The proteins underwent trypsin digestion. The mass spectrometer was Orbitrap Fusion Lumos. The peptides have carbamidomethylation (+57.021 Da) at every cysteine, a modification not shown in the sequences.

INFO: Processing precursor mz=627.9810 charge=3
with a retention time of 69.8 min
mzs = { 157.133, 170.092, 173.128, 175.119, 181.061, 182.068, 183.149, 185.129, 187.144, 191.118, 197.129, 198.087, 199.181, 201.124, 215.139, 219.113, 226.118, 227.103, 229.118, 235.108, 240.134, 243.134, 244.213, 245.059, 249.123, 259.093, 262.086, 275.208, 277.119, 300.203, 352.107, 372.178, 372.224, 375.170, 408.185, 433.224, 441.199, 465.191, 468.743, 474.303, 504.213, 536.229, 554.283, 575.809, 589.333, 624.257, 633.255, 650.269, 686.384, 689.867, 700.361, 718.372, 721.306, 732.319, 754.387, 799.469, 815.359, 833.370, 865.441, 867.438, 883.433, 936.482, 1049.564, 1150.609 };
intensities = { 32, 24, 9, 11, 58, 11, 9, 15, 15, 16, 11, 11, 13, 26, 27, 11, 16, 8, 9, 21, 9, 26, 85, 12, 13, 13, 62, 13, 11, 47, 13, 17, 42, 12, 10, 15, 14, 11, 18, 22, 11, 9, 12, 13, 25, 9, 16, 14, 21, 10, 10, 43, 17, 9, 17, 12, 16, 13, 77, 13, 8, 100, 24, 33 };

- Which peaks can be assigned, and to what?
  y2 275.208, y4 474.303, y5 589.333, y6 718.372, y7 865.441, y7++ 433.224, y8 936.482, y8++ 468.743, y9 1049.564, y10 1150.609, y10++ 575.809, y12++ 689.867, y13++ 754.387, b2 262.086, b3 375.170, b4 504.213, b5 633.255, b6 732.319, b7 833.370, y6-H2O 700.361, b2-CH4SO 198.087, b2-NH3 245.059, b7-H2O 815.359, int. IA-CO 157.133, int. VT-CO 173.128, int. IA 185.129, int. TI-CO 187.144, int. AF-CO 191.118, int. TI-H2O 197.129, int. VT 201.124, int. TI 215.139, int. AF 219.113, int. EV 229.118, int. LE 243.134, int. FE-CO 249.123, int. EE 259.093, int. FE 277.119, int. LEE 372.178

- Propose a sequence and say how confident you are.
  NM(+15.99)LEEVTIAFEDAQKK
ID confidence: 99%

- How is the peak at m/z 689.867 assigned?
  m/z 689.867: y12++, the last 12 residues (EVTIAFEDAQKK), charge 2+.

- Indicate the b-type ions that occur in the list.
  b2, b3, b4, b5, b6 and b7.